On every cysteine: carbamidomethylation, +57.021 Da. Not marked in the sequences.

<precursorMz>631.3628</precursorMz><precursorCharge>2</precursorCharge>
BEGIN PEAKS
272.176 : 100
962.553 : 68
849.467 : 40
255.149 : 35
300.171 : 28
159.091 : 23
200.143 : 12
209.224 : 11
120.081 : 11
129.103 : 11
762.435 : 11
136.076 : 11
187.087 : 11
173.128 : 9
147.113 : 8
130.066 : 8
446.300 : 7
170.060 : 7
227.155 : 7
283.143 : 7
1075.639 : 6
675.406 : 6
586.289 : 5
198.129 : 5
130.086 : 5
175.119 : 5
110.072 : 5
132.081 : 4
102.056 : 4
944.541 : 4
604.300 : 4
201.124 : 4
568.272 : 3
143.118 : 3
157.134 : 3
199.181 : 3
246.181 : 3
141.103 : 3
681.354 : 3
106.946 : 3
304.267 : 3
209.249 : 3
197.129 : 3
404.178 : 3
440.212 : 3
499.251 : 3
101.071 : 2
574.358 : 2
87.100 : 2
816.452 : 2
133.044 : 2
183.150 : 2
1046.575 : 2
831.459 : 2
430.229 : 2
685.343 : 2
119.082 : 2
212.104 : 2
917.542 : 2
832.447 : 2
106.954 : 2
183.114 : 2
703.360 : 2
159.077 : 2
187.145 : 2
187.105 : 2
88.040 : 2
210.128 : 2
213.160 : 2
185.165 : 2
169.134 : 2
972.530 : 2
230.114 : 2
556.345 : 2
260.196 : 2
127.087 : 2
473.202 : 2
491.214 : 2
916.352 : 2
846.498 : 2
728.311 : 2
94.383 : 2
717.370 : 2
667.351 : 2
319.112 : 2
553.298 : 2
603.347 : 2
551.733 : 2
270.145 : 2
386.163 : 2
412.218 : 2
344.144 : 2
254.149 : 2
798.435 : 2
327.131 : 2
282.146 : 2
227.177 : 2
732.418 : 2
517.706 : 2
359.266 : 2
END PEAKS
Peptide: WIISSTQSLVK
How sure: confident, 99%
Mods: none
Precursor mass error: +2.6 ppm
Explained intensity: 58%
Bond coverage: 10 of 10
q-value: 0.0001
Source protein: isoleucine--tRNA ligase (TGGT1_207640, S7UJP0)
Residues: 862-872
Residues whose order the peaks leave open: none
Peak assignments:
| m/z | ion |
|---|---|
| 272.176 | a2 |
| 962.553 | y9 |
| 849.467 | y8 |
| 300.171 | b2 |
| 159.091 | Imm-W |
| 129.103 | y1-H2O |
| 762.435 | y7 |
| 173.128 | IS-CO internal |
| 147.113 | y1 |
| 446.300 | y4 |
| 1075.639 | y10 |
| 675.406 | y6 |
| 130.086 | y1-NH3 |
| 944.541 | y9-H2O |
| 201.124 | IS internal |
| 199.181 | II-CO internal |
| 246.181 | y2 |
| 404.178 | SSTQ internal |
| 101.071 | Imm-Q |
| 574.358 | y5 |
| 831.459 | y8-H2O |
| 430.229 | TQSL internal |
| 212.104 | TQ-H2O internal |
| 832.447 | y8-NH3 |
| 183.114 | IS-H2O internal |
| 213.160 | LV internal |
| 185.165 | LV-CO internal |
| 230.114 | TQ internal |
| 556.345 | y5-H2O |
| 227.177 | II internal |
| 359.266 | y3 |

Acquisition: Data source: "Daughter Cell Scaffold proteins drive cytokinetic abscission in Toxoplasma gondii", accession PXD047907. The sample was sourced from Toxoplasma gondii GT1. Sample details: material: tachyzoites. Digestion protease: trypsin. The measurements were made on Q Exactive.